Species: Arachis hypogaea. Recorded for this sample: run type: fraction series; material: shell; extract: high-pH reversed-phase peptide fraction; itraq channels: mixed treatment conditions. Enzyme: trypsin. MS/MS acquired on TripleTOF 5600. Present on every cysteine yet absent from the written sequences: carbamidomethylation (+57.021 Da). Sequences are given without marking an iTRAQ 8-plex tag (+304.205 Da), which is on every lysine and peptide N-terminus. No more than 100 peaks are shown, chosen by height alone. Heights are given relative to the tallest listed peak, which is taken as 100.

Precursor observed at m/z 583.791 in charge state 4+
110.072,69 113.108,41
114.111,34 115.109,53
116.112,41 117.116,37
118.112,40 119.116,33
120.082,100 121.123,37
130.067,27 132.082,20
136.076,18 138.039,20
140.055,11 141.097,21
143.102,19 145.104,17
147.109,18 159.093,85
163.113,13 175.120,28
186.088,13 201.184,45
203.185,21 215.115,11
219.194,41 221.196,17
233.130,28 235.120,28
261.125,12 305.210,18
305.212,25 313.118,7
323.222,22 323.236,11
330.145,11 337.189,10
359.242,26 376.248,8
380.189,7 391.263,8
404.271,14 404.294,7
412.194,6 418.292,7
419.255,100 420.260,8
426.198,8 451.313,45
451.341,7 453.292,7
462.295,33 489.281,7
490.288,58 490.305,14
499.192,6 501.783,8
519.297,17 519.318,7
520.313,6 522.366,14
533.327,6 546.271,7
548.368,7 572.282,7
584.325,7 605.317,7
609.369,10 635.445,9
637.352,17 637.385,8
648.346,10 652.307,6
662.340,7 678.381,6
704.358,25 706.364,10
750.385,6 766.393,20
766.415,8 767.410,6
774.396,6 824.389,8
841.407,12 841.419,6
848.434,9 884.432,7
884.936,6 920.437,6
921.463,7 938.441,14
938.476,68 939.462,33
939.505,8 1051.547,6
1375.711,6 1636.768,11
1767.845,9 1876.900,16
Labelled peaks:
- 175.120: y1
- 359.242: y3
- 704.358: y6
- 841.419: y7
- 938.476: y8
- 1051.547: y9
- 662.340: y12²⁺
- 419.255: b1
- 490.288: b2
- 637.352: b3
- 766.393: b4
- 824.389: y7-NH3
- 391.263: a1
- 462.295: a2
- 609.369: a3
- 110.072: immonium H
- 159.093: immonium W
- 305.212: tag ion
- 113.108: reporter
- 114.111: reporter
- 115.109: reporter
- 116.112: reporter
- 117.116: reporter
- 118.112: reporter
- 119.116: reporter
- 420.260: b1 iso1
Best hit: NAFEWGSANIPHTEDAIR
Posterior probability: 99%
Next best: none found
Calculated mass: 2331.1551 Da
Share of listed intensity explained: 45%
Bonds covered: 11 of 17
Source protein: folate gamma-glutamyl hydrolase (Ahy_B08g092264, A0A444Y3F7)
Protein positions: 177-194
Species: Arachis hypogaea
Order not shown by the fragments: W5-G6, S7-N9, T13-D15, A16-I17